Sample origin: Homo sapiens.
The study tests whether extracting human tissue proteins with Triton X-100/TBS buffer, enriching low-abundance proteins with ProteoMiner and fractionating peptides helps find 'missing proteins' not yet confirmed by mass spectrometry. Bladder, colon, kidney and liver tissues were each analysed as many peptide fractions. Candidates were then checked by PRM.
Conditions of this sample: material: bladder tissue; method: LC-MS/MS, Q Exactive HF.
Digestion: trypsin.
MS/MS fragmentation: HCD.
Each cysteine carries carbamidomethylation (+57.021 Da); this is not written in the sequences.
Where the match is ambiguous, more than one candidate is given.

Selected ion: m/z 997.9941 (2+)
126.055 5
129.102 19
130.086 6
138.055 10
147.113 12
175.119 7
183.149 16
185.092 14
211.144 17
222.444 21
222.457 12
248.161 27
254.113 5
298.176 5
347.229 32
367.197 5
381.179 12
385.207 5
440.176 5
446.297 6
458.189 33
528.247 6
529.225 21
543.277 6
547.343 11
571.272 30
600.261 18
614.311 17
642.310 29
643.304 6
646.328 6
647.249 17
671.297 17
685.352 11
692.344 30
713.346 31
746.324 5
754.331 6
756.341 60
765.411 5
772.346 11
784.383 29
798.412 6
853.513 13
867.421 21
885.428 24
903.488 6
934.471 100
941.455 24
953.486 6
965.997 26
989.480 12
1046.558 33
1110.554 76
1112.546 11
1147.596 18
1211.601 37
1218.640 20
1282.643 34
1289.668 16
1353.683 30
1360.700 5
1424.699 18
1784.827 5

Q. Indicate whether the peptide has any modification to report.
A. Yes. Modification entry: oxidation on M13.

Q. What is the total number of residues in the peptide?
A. 20 residues in total.

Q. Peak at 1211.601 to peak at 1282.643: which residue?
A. The separation is 71.042, consistent with alanine (A) at residue mass 71.037.

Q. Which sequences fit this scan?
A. {"LPSSGEAAATPTM[Oxidation]SMTVVTK": 0.95, "LPSSGEAAATPTMSM[Oxidation]TVVTK": 0.05}
The fragments leave the site open.

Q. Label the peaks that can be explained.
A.
* 147.113 = y(1)
* 248.161 = y(2)
* 347.229 = y(3)
* 446.297 = y(4)
* 547.343 = y(5)
* 765.411 = y(7)
* 1110.554 = y(10)
* 1211.601 = y(11)
* 1282.643 = y(12)
* 1353.683 = y(13)
* 1424.699 = y(14)
* 1784.827 = y(18)
* 941.455 = y(19)++
* 211.144 = b(2)
* 298.176 = b(3)
* 385.207 = b(4)
* 571.272 = b(6)
* 642.310 = b(7)
* 713.346 = b(8)
* 784.383 = b(9)
* 885.428 = b(10)
* 129.102 = y(1)-H2O
* 130.086 = y(1)-NH3
* 1046.558 = y(10)-CH4SO
* 1147.596 = y(11)-CH4SO
* 1218.640 = y(12)-CH4SO
* 1289.668 = y(13)-CH4SO
* 367.197 = b(4)-H2O
* 867.421 = b(10)-H2O
* 183.149 = a(2)
* 543.277 = a(6)
* 614.311 = a(7)
* 685.352 = a(8)
* 965.997 = p-CH4SO++
* 989.480 = p-NH3++
* 185.092 = int(PS)
* 458.189 = int(PSSGE)
* 529.225 = int(PSSGEA)

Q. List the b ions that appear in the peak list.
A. b2, b3, b4, b6, b7, b8, b9 and b10.

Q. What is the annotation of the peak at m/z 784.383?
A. At m/z 784.383: b(9), corresponding to the first 9 residues (LPSSGEAAA), charge 1+.

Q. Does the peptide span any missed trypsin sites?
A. Missed sites: 0.

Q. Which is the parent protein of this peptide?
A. Phosphofurin acidic cluster sorting protein 2 (PACS2, Q86VP3), residues 788 to 807.